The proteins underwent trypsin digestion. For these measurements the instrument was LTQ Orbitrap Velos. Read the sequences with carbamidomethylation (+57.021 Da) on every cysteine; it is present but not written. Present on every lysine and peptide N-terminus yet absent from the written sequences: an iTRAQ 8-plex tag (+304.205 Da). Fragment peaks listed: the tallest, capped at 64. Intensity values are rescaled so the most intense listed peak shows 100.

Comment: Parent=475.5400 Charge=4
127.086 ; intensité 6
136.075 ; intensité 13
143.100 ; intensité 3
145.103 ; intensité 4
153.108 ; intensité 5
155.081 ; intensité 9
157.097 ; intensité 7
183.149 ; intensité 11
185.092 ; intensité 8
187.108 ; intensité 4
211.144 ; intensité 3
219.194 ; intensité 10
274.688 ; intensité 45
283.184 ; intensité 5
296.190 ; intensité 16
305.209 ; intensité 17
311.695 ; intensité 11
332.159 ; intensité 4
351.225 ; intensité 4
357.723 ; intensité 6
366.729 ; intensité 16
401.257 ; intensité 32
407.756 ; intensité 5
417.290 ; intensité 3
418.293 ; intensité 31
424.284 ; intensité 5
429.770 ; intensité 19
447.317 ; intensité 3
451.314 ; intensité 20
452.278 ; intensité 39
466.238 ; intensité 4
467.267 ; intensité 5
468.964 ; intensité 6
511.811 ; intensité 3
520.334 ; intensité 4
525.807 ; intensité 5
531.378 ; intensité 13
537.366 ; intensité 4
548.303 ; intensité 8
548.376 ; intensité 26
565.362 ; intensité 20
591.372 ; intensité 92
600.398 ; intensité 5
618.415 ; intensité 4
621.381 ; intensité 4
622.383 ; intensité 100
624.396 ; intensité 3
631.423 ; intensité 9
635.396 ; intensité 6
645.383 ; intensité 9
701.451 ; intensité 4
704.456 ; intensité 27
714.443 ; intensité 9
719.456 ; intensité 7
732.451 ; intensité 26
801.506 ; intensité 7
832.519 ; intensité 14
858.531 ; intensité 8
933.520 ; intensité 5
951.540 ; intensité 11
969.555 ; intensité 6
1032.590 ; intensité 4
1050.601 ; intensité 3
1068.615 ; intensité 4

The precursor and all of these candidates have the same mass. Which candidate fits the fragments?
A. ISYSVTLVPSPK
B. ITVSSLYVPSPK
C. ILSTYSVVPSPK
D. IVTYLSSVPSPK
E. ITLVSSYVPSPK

Selected: C, ILSTYSVVPSPK. Matched b and y ions by option: 8 for A, 9 for B, 12 for C, 9 for D and 8 for E.

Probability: 0.99
Ions assigned:
451.314,y1
548.376,y2
274.688,y2^2+
635.396,y3
732.451,y4
366.729,y4^2+
418.293,b1
531.378,b2
618.415,b3
719.456,b4
969.555,b6
1068.615,b7
714.443,y4-18
357.723,y4-18^2+
407.756,y5-17^2+
600.398,b3-18
701.451,b4-18
951.540,b6-18
1050.601,b7-18
136.075,imm Y
305.209,whole tag